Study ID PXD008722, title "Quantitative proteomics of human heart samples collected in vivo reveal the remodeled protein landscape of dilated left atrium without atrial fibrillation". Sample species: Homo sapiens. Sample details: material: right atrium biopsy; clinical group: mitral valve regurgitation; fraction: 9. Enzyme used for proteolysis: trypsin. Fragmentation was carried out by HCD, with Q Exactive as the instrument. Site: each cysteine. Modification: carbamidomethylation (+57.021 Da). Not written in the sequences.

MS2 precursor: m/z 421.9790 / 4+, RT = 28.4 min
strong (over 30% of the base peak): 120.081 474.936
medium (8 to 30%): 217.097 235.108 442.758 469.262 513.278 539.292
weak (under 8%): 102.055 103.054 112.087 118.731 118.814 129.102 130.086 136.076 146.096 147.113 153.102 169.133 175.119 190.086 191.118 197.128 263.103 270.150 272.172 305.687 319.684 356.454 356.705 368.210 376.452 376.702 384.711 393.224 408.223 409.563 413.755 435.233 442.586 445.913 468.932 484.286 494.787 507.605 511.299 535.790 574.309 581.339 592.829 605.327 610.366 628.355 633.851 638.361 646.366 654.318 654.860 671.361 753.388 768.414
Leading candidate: FDPVRGEVPPRYPR
Probability correct: 0.99
PTMs: none
Calculated monoisotopic mass: 1683.8845 Da
Error: +1.4 ppm
Backbone bonds with an ion: 10 of 13
Species: Homo sapiens
Observed mass: 1683.887 Da
Stretches of unproven order: G6-E7, P9-R11
What each peak is: E immonium = 102.06; R-NH3 immonium = 112.09; F immonium = 120.08; Y immonium = 136.08; int. PV-CO = 169.13; y1 = 175.12; int. PV = 197.13; a2 = 235.11; b2 = 263.10; y2 = 272.17; y12⁴⁺ = 356.45; y12⁴⁺+i = 356.71; y6-NH3²⁺ = 384.71; y6²⁺ = 393.22; y10³⁺ = 409.56; y3 = 435.23; y11³⁺ = 442.59; y7²⁺ = 442.76; y12³⁺ = 474.94; y13³⁺ = 513.28; y9²⁺ = 535.79; int. PVRGE = 539.29; y4-NH3 = 574.31; y10-NH3²⁺ = 605.33; int. PVRGEV = 638.36; y11-NH3²⁺ = 654.86; y5-NH3 = 671.36; y6-NH3 = 768.41